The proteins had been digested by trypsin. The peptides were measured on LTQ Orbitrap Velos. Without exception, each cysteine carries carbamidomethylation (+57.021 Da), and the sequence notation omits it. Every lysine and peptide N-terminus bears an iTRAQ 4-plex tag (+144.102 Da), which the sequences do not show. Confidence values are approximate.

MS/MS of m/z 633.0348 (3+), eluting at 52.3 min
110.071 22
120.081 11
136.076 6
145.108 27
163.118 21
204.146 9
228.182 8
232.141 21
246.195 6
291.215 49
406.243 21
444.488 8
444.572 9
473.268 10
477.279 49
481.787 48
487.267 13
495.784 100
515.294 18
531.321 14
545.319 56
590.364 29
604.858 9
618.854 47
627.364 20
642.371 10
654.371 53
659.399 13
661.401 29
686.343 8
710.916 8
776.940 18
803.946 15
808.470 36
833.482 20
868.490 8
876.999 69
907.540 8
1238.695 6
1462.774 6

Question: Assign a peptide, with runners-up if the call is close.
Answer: SLGTRPPHVFAIADK 0.99

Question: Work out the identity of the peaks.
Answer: imm H (110.071), imm F (120.081), intact tag (145.108), a1 (204.146), b1 (232.141), y1 (291.215), y2 (406.243), y3 (477.279), b8-NH3^2 (487.267), b8^2 (495.784), b9^2 (545.319), y4 (590.364), b10^2 (618.854), precursor-NH3^3 (627.364), b5-NH3 (642.371), b11^2 (654.371), b5 (659.399), y5 (661.401), b12^2 (710.916), y13^2 (776.940), b14^2 (803.946), y6 (808.470), y14^2 (833.482), y7 (907.540), y10 (1238.695)

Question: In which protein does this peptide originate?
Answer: Unconventional myosin-VI (MYO6, Q9UM54), residues 119 to 133.

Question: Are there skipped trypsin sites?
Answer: The peptide contains none.

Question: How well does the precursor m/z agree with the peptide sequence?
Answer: Calculated m/z: 633.0348; error: 0.0 ppm.

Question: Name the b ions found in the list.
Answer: b1, b5, b8, b9, b10, b11, b12 and b14.